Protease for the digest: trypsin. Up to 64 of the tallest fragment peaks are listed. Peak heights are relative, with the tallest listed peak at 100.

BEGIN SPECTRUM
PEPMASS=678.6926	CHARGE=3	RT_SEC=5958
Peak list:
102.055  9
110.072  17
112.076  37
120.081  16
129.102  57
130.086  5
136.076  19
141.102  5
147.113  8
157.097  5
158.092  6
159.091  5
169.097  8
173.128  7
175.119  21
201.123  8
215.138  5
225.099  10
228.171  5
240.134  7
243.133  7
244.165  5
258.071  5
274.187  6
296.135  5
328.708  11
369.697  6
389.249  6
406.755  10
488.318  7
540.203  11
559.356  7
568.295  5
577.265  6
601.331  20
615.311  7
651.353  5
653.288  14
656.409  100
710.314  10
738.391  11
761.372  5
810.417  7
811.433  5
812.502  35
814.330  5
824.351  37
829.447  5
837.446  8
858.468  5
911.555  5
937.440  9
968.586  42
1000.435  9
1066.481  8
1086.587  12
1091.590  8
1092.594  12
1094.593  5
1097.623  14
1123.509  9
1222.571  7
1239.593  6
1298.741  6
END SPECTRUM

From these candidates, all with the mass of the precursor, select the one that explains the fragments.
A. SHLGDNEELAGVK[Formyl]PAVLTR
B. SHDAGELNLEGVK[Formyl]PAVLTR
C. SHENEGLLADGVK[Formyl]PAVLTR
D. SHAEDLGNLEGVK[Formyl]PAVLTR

D; SHAEDLGNLEGVK[Formyl]PAVLTR.

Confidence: 90%
Annotation: [(175.119, "y1"), (389.249, "y3"), (488.318, "y4"), (559.356, "y5"), (656.409, "y6"), (328.708, "y6++"), (812.502, "y7"), (406.755, "y7++"), (911.555, "y8"), (968.586, "y9"), (1097.623, "y10"), (225.099, "b2"), (296.135, "b3"), (540.203, "b5"), (653.288, "b6"), (710.314, "b7"), (824.351, "b8"), (937.440, "b9"), (1066.481, "b10"), (1123.509, "b11"), (1222.571, "b12"), (158.092, "y1-NH3"), (129.102, "internal GV-CO"), (141.102, "internal PA-CO"), (157.097, "internal GV"), (169.097, "internal PA"), (215.138, "internal LT"), (243.133, "internal LE"), (102.055, "immonium E"), (110.072, "immonium H")]